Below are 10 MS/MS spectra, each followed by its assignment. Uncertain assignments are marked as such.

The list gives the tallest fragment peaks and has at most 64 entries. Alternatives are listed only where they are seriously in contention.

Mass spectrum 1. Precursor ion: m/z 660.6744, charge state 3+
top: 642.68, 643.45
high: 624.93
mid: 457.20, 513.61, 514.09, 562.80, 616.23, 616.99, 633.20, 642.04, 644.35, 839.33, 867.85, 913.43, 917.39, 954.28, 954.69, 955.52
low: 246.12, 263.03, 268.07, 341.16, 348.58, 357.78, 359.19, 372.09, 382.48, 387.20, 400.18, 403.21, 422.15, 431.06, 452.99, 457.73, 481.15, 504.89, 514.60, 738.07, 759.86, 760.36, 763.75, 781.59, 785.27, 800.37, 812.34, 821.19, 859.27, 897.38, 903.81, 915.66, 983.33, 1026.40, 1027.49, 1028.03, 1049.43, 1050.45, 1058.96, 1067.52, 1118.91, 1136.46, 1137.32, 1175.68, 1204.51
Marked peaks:
y8	897.38
y9 +G	954.28
y10 +L	1067.52
y16(2+)	867.85
b2 +NM	246.12
b3 +I	359.19
b7	800.37
b8 +L	913.43
b9 +L	1026.40
b9(2+)	513.61
b12(2+) +GSD	643.45
b17(2+)	917.39
b9-H2O(2+)	504.89
b9+i	1027.49
Peptide matches: {"NMIELAQLLGSDYTNGLK": "90%"}
Modifications: none; Monoisotopic mass: 1979.0034 Da

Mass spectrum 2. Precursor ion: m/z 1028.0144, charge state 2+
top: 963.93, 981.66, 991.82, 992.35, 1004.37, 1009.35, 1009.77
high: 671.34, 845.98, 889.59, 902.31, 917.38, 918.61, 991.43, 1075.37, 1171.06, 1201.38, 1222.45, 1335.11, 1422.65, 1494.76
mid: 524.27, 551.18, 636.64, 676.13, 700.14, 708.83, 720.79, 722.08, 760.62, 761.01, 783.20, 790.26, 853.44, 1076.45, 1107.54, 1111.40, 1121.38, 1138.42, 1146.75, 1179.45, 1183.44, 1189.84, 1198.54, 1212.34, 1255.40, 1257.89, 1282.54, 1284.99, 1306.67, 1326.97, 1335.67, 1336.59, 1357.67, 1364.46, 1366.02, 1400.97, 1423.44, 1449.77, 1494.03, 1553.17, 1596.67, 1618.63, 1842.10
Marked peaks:
y4	524.27
y5 +F	671.34
y7 +FV	917.38
y9 +SA	1075.37
y10 +F	1222.45
y11 +L	1335.67
y12 +S	1422.65
b11	1138.42
y9+i	1076.45
y11+i	1336.59
Peptide matches: {"YDSPVASLFSAFVFYVSR": "90%"}
Modifications: none; Monoisotopic mass: 2054.0149 Da

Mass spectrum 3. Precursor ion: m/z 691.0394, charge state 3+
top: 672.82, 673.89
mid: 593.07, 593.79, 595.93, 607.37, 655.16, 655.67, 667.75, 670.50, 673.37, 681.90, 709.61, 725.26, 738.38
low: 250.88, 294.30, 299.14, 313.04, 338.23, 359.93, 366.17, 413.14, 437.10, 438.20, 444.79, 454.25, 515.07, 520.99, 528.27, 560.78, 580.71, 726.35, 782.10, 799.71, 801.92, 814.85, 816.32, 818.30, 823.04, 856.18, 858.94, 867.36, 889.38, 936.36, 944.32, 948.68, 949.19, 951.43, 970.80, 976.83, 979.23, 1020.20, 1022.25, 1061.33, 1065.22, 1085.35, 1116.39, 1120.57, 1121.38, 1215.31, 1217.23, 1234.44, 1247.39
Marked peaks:
y3 +VYR	437.10
y5 +GL	607.37
y6 +M	738.38
y8 +NV	951.43
b9(2+)	560.78
b11(2+) +NV	667.75
b16(2+)	949.19
Peptide matches: {"LYQDLNLFLNVMGLVYR": "90%"}
Modifications: none; Monoisotopic mass: 2070.0972 Da

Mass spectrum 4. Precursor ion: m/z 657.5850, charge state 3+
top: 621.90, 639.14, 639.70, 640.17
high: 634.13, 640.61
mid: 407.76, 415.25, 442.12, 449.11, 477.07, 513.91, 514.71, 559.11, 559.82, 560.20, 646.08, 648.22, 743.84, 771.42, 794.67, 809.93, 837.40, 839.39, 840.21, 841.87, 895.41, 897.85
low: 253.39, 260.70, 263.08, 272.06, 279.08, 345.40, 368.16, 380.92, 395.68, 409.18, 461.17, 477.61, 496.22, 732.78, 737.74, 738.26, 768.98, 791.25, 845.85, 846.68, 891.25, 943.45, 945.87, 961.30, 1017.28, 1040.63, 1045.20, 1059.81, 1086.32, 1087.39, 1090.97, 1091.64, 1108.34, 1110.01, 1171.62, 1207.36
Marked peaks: none
Peptide matches: no reliable match

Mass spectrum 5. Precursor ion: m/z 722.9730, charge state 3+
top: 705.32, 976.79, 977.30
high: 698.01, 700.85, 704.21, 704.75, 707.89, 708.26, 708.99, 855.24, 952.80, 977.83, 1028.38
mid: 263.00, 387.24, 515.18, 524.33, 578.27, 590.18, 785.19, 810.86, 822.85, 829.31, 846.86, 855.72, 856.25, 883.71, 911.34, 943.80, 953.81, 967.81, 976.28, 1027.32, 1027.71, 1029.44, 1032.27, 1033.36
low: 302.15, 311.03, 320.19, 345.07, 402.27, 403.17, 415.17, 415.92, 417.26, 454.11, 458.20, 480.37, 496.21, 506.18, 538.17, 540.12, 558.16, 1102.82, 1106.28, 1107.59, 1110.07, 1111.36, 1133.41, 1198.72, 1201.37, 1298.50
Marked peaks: none
Peptide matches: unassigned

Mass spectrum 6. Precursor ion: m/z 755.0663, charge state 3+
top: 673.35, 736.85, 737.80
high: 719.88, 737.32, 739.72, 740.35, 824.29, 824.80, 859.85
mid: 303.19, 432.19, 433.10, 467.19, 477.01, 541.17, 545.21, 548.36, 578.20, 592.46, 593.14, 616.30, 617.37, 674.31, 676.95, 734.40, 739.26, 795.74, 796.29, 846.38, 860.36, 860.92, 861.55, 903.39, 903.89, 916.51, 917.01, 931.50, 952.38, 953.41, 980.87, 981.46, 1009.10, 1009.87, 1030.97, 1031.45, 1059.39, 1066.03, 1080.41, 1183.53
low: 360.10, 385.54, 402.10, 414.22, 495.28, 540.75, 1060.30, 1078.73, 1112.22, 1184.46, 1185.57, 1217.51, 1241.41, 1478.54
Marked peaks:
y3 +VGK	303.19
y4 +E	432.19
y5 +L	545.21
y6 +A	616.30
y9(2+) +M(+15.99)LG	467.19
y10 +F	1080.41
y10(2+)	540.75
y16(2+)	903.39
y17(2+) +V	952.38
y18(2+) +L	1009.10
b3 +MDL	360.10
b10	1183.53
b10(2+)	592.46
b14(2+)	824.29
b15(2+) +A	859.85
b17(2+) +LE	981.46
b18(2+) +V	1030.97
b19(2+) +G	1059.39
y4-H2O	414.22
y7 or b6	673.35
y13(2+) or b12(2+)	739.26
y14(2+) or b13(2+)	795.74
b16(2+) or y9-NH3	916.51
y4+i	433.10
y6+i	617.37
b10+i	1184.46
Peptide matches: {"MDLVDVLHFIFM(+15.99)LGALEVGK": "99%"}
Modifications: oxidation on M12; Monoisotopic mass: 2262.1792 Da

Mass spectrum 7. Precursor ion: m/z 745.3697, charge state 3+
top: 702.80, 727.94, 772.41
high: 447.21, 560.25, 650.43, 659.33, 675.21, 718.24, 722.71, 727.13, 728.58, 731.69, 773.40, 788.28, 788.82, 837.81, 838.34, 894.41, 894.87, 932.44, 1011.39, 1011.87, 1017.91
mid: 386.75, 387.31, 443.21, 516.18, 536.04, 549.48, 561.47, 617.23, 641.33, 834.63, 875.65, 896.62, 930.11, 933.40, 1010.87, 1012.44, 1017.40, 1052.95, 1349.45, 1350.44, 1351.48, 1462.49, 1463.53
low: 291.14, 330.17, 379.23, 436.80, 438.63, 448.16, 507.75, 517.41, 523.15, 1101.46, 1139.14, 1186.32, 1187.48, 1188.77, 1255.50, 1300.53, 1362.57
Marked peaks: none
Peptide matches: no reliable match

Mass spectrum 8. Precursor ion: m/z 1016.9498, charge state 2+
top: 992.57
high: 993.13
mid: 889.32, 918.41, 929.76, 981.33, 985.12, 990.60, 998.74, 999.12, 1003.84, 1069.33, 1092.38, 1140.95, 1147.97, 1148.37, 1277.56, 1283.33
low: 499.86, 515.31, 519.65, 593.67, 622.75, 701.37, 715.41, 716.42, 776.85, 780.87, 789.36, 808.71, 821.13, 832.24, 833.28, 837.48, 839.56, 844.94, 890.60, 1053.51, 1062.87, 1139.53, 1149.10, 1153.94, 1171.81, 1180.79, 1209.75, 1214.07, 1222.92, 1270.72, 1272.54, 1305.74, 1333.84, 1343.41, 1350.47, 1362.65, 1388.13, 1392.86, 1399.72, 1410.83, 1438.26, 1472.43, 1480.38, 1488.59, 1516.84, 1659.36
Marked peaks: none
Peptide matches: unknown

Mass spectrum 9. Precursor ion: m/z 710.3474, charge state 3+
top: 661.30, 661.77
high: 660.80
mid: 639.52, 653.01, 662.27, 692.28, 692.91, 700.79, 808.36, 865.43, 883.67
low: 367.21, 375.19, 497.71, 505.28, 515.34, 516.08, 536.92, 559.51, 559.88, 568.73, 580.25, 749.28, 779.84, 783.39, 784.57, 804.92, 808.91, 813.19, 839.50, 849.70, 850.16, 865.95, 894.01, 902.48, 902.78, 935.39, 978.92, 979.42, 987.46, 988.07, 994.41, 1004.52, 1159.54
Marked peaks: none
Peptide matches: no confident match

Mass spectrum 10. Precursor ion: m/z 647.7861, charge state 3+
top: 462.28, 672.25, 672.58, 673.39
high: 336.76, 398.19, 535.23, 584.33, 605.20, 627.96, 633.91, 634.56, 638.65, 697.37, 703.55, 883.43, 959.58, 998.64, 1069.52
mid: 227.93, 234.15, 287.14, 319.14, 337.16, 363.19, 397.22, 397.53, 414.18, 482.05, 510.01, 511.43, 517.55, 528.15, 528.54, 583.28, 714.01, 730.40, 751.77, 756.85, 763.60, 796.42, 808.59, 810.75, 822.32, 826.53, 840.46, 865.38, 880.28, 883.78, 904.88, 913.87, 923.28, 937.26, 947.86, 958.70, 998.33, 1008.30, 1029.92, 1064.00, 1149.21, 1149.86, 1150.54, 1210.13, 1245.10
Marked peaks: none
Peptide matches: no reliable match

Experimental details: Species: Saccharomyces cerevisiae. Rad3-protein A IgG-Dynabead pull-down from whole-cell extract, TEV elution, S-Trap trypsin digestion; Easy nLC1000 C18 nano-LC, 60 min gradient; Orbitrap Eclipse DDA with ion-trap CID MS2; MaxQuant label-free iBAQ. Protein digestion was performed with trypsin. MS used: Orbitrap Eclipse. The fragment scans are low resolution (about ±0.5 m/z).